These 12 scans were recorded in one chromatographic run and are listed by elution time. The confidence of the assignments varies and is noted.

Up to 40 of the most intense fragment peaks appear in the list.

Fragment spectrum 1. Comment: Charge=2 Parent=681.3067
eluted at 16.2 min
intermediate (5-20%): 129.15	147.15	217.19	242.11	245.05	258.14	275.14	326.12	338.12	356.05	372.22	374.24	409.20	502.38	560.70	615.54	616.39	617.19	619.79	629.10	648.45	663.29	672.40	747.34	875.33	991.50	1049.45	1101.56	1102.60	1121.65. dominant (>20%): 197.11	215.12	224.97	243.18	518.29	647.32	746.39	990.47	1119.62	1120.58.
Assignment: ELEN[Deamidated]EVENEQK
Reliability: 99%
Next best: none
Formula: C55H88N14O26
Calculated monoisotopic mass: 1360.5994 Da
Peak labels: 147.15 [y1 +K] | 275.14 [y2 +Q] | 518.29 [y4 +NE] | 647.32 [y5 +E] | 746.39 [y6 +V] | 875.33 [y7 +E] | 990.47 [y8 +N[Deamidated]] | 1119.62 [y9 +E] | 243.18 [b2 +EL] | 372.22 [b3 +E] | 616.39 [b5 +N[Deamidated]E] | 129.15 [y1-H2O] | 258.14 [y2-NH3] | 1101.56 [y9-H2O] | 215.12 [a2] | 672.40 [prec-H2O^2] | 648.45 [y5 M+1] | 747.34 [y6 M+1] | 991.50 [y8 M+1] | 1102.60 [y9-H2O M+1] | 1120.58 [y9 M+1]

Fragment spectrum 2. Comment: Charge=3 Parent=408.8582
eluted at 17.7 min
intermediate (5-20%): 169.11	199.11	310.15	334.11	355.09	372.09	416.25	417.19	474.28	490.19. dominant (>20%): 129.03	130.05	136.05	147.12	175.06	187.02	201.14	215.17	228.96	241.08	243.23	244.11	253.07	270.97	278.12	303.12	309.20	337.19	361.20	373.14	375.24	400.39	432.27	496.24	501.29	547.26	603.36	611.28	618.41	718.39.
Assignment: KNEELDAM[Oxidation]MK
Reliability: 98%
Next best: none
Formula: C49H85N13O19S2
Calculated monoisotopic mass: 1223.5526 Da
Peak labels: 147.12 [y1 +K] | 278.12 [y2 +M] | 496.24 [y4 +AM[Oxidation]] | 611.28 [y5 +D] | 243.23 [b2 +KN] | 372.09 [b3 +E] | 501.29 [b4 +E] | 474.28 [b8^2] | 129.03 [y1-H2O] | 215.17 [a2]

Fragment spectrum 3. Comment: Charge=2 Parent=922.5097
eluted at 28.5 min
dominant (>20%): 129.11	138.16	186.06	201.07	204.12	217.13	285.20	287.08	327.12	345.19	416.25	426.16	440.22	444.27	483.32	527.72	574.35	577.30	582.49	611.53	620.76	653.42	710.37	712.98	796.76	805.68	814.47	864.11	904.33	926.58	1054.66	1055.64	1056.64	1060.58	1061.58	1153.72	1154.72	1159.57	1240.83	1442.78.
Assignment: VTSGVKPSGLQVSTTGQVV
Reliability: 99%
Next best: none
Formula: C79H138N22O28
Calculated monoisotopic mass: 1843.0051 Da
Source protein: Periaxin (Prx, O55103)
Peak labels: 217.13 [y2 +VV] | 201.07 [b2 +VT] | 444.27 [b5 +SGV] | 926.58 [b10] | 1054.66 [b11 +Q] | 1153.72 [b12 +V] | 577.30 [b12^2] | 1240.83 [b13 +S] | 1442.78 [b15 +TT] | 814.47 [b17^2 +GQ] | 327.12 [b4-H2O] | 426.16 [b5-H2O] | 416.25 [a5] | 345.19 [b4 or y3] | 864.11 [b18^2 or y18-H2O^2] | 1055.64 [b11 M+1] | 1154.72 [b12 M+1]

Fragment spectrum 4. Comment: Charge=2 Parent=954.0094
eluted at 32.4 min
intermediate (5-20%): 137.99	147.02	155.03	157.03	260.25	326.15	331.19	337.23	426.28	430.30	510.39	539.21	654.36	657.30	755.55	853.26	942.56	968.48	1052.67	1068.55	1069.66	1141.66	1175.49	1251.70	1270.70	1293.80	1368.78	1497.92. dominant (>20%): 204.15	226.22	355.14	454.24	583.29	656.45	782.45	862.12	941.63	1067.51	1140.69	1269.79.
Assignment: ALPGAEVEAQGEVPEVALK
Reliability: 99%
Next best: none
Formula: C84H139N21O29
Calculated monoisotopic mass: 1906.0048 Da
Source protein: Periaxin (Prx, O55103)
Peak labels: 147.02 [y1 +K] | 260.25 [y2 +L] | 331.19 [y3 +A] | 430.30 [y4 +V] | 656.45 [y6 +PE] | 755.55 [y7 +V] | 941.63 [y9 +GE] | 1069.66 [y10 +Q] | 1140.69 [y11 +A] | 1269.79 [y12 +E] | 1368.78 [y13 +V] | 1497.92 [y14 +E] | 862.12 [y17^2 +PGA] | 539.21 [b6] | 1251.70 [b13] | 1052.67 [y10-NH3] | 657.30 [y6 M+1] | 942.56 [y9 M+1] | 1141.66 [y11 M+1] | 1270.70 [y12 M+1]

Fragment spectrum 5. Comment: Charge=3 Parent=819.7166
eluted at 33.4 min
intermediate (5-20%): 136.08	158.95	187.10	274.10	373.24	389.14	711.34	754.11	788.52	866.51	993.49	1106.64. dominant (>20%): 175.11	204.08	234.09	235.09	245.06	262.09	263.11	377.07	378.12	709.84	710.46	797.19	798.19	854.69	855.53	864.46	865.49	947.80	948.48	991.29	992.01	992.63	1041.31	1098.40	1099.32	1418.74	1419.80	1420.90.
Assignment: NFDVSWDSSPNTNKPCLNVYR at M+1
Reliability: 90%
Next best: none
Formula: C107H158N30O35S
Calculated monoisotopic mass: 2455.1227 Da
Source protein: Mast cell carboxypeptidase A (Cpa3, P15089)
Peak labels: 175.11 [y1 +R] | 864.46 [y7] | 992.63 [y8 +K] | 1106.64 [y9 +N] | 1418.74 [y12 +PNT] | 709.84 [y12^2] | 854.69 [y15^2 +DSS] | 947.80 [y16^2 +W] | 991.29 [y17^2 +S] | 1098.40 [y19^2 +DV] | 262.09 [b2 +NF] | 377.07 [b3 +D] | 245.06 [b2-NH3] | 234.09 [a2] | 797.19 [y14^2 or b14^2] | 136.08 [immonium Y] | 158.95 [immonium W] | 378.12 [b3 M+1] | 865.49 [y7 M+1] | 993.49 [y8 M+1] | 1419.80 [y12 M+1]

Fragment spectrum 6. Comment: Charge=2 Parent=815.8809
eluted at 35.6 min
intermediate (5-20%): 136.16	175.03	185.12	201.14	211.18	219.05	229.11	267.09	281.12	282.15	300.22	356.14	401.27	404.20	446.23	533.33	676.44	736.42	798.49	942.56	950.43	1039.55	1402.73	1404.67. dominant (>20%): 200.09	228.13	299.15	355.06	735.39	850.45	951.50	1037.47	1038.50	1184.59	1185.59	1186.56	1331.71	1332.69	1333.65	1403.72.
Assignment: NIAFFSTN[Deamidated]CVEGTAR
Reliability: 98%
Next best: none
Formula: C70H107N19O24S
Calculated monoisotopic mass: 1629.7457 Da
Source protein: Sodium/potassium-transporting ATPase subunit alpha-1 (Atp1a1, Q8VDN2)
Peak labels: 175.03 [y1 +R] | 404.20 [y4 +GTA] | 533.33 [y5 +E] | 735.39 [y7 +CV] | 850.45 [y8 +N[Deamidated]] | 951.50 [y9 +T] | 1038.50 [y10 +S] | 1185.59 [y11 +F] | 1332.69 [y12 +F] | 1403.72 [y13 +A] | 228.13 [b2 +NI] | 299.15 [b3 +A] | 446.23 [b4 +F] | 211.18 [b2-NH3] | 281.12 [b3-H2O] | 200.09 [a2] | 736.42 [y7 M+1] | 1039.55 [y10 M+1] | 1186.56 [y11 M+1] | 1333.65 [y12 M+1] | 1404.67 [y13 M+1]

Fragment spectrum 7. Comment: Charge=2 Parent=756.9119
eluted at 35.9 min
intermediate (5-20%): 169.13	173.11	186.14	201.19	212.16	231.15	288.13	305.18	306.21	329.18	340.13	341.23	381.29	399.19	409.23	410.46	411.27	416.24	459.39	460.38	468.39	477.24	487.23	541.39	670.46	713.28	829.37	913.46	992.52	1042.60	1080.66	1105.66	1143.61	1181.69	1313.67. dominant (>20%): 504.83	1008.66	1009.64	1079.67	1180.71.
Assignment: GAGFTAPQIELVGPR
Reliability: 50%
Next best: GAGFTAPQLELVGPR (confidence 50%)
Peak labels (first sequence): 329.18 [y3 +GPR] | 541.39 [y5 +LV] | 670.46 [y6 +E] | 1008.66 [y9 +PQI] | 504.83 [y9^2] | 1079.67 [y10 +A] | 1180.71 [y11 +T] | 186.14 [b3 +GAG] | 169.13 [b3-NH3] | 416.24 [b5-H2O] | 487.23 [b6-H2O] | 713.28 [b8-NH3] | 305.18 [a4] | 477.24 [a6] | 1009.64 [y9 M+1] | 1080.66 [y10 M+1] | 1181.69 [y11 M+1]

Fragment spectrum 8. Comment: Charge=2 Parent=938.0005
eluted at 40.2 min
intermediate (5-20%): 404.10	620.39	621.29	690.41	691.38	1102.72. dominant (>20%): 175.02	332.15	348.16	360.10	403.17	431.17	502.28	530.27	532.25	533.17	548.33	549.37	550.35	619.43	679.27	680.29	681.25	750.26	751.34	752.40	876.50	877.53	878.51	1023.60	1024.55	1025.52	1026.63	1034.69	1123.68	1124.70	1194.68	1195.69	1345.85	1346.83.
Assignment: no confident match

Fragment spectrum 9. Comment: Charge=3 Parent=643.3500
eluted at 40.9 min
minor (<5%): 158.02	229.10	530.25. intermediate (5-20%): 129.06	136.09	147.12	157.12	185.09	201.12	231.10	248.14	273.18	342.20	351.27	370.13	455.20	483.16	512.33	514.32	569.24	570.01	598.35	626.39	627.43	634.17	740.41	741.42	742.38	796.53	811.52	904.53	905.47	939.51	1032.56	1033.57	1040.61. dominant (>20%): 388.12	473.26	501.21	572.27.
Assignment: LALEGAALGVQYNLYGFK at M+1
Reliability: 90%
Next best: none
Formula: C91H139N21O25
Calculated monoisotopic mass: 1926.0251 Da
Peak labels: 147.12 [y1 +K] | 351.27 [y3 +GF] | 514.32 [y4 +Y] | 627.43 [y5 +L] | 741.42 [y6 +N] | 904.53 [y7 +Y] | 1032.56 [y8 +Q] | 185.09 [b2 +LA] | 626.39 [b7] | 796.53 [b9 +LG] | 512.33 [b11^2 +VQ] | 129.06 [y1-H2O] | 157.12 [a2] | 136.09 [immonium Y] | 742.38 [y6 M+1] | 905.47 [y7 M+1]

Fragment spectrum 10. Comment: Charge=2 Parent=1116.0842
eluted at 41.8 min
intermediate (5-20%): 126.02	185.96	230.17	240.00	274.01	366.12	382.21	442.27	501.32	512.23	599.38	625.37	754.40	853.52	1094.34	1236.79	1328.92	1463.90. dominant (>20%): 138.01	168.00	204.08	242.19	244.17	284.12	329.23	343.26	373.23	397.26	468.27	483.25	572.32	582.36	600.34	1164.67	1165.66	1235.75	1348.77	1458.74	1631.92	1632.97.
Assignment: VTGALGTPADLAPVDVEFSFPK
Reliability: 99%
Next best: none
Formula: C103H159N23O32
Calculated monoisotopic mass: 2230.1522 Da
Source protein: Periaxin (Prx, O55103)
Peak labels: 244.17 [y2 +PK] | 625.37 [y5 +FSF] | 754.40 [y6 +E] | 853.52 [y7 +V] | 1235.75 [y11] | 1348.77 [y12 +L] | 1463.90 [y13 +D] | 1631.92 [y15 +PA] | 329.23 [b4] | 442.27 [b5 +L] | 600.34 [b7 +GT] | 373.23 [y3-H2O] | 582.36 [b7-H2O] | 230.17 [a3] | 572.32 [a7] | 1164.67 [y10 or b13] | 1236.79 [y11 M+1] | 1632.97 [y15 M+1]

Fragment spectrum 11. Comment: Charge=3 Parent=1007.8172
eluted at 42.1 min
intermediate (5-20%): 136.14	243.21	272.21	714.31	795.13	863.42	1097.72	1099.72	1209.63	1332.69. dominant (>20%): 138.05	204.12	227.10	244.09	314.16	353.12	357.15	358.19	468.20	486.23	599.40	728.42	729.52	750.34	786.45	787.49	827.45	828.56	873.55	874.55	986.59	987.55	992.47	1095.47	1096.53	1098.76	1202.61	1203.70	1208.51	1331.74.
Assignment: ELQDIEVPESYSGELECIISPENIEGK at M+1
Reliability: 99%
Next best: none
Formula: C130H206N30O50S
Calculated monoisotopic mass: 3019.4220 Da
Source protein: Titin (Ttn, A2ASS6)
Peak labels: 204.12 [y2 +GK] | 786.45 [y7] | 873.55 [y8 +S] | 986.59 [y9 +I] | 1202.61 [y11 +CI] | 1331.74 [y12 +E] | 243.21 [b2 +EL] | 486.23 [b4 +QD] | 599.40 [b5 +I] | 728.42 [b6 +E] | 827.45 [b7 +V] | 468.20 [b4-H2O] | 136.14 [immonium Y] | 729.52 [b6 M+1] | 828.56 [b7 M+1] | 874.55 [y8 M+1] | 987.55 [y9 M+1] | 1203.70 [y11 M+1] | 1332.69 [y12 M+1]

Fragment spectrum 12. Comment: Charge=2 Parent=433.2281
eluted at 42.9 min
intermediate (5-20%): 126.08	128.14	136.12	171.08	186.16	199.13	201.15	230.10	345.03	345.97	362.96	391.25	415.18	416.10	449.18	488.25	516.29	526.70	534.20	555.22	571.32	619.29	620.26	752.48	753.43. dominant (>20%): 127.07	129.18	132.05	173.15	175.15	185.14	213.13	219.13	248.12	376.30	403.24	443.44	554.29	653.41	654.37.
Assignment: MPTFGLSL
Reliability: 65%
Next best: none
Peak labels: 132.05 [y1 +L] | 219.13 [y2 +S] | 534.20 [b5] | 516.29 [b5-H2O] | 201.15 [a2 or y2-H2O] | 619.29 [y6-H2O or a6]

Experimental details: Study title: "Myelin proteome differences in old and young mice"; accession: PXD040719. Species of origin: Mus musculus. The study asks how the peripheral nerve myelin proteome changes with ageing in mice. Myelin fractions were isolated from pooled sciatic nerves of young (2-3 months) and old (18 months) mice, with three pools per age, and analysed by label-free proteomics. Protein cleavage by trypsin. Acquisition: HCD on Orbitrap Fusion Lumos. Low-resolution MS/MS; allow 0.5 m/z on fragment masses.